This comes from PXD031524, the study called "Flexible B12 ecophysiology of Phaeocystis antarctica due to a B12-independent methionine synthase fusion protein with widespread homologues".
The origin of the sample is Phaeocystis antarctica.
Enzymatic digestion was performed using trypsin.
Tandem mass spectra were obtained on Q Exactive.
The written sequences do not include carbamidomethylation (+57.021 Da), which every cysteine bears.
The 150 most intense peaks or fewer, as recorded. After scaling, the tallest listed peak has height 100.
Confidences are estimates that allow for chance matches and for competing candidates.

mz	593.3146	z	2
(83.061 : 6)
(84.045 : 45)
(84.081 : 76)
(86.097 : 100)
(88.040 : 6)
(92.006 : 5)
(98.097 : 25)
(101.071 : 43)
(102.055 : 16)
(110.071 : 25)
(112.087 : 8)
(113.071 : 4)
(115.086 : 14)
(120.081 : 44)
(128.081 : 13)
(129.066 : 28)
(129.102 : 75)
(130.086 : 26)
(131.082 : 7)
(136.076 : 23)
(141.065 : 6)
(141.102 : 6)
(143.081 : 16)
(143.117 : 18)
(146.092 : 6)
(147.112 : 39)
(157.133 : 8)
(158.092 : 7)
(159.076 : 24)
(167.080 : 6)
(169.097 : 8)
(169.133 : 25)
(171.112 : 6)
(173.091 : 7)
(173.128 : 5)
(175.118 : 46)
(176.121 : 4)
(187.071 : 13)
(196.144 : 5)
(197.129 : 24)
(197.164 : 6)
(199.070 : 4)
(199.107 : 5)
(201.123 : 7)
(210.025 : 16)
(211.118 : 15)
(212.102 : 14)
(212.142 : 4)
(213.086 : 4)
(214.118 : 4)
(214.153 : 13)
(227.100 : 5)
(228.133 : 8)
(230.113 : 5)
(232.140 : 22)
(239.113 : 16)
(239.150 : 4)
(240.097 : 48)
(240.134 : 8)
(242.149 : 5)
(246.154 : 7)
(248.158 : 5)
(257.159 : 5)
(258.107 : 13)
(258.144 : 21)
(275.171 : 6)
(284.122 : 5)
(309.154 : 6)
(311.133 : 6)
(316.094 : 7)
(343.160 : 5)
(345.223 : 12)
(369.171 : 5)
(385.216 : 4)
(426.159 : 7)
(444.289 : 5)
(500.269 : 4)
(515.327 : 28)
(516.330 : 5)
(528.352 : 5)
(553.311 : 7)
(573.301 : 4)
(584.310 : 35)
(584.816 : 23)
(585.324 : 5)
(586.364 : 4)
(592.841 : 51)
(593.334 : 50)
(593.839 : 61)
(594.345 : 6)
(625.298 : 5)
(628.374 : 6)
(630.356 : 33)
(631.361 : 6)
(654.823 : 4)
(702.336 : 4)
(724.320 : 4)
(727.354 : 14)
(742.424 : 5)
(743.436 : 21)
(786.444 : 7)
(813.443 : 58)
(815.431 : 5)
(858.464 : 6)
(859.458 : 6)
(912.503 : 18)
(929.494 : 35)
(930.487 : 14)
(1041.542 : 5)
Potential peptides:
1. QQADLDAVVAR (prob. 99%)
Mods: none | Molecular formula: C49H84N16O18 | Calculated monoisotopic mass: 1184.6149 Da | Precursor mass error: -0.3 ppm | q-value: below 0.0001 | Source protein: Uncharacterized protein (PANT1444_LOCUS12781, A0A7S0ET33) | Species: Phaeocystis antarctica | Residues the ladder does not order: none
Fragment annotation: 84.05 [immonium Q-NH3] | 86.10 [immonium L/I] | 88.04 [immonium D] | 101.07 [a1] | 112.09 [immonium R-NH3] | 158.09 [y1-NH3] | 175.12 [y1] | 176.12 [y1 isotope] | 239.11 [b2-H2O] | 240.10 [b2-NH3] | 246.15 [y2] | 311.13 [b3-NH3] | 345.22 [y3] | 426.16 [b4-NH3] | 444.29 [y4] | 515.33 [y5] | 516.33 [y5 isotope] | 584.31 [p-H2O^2] | 584.82 [p-H2O^2 isotope] | 630.36 [y6] | 631.36 [y6 isotope] | 724.32 [b7-H2O] | 743.44 [y7] | 858.46 [y8] | 929.49 [y9]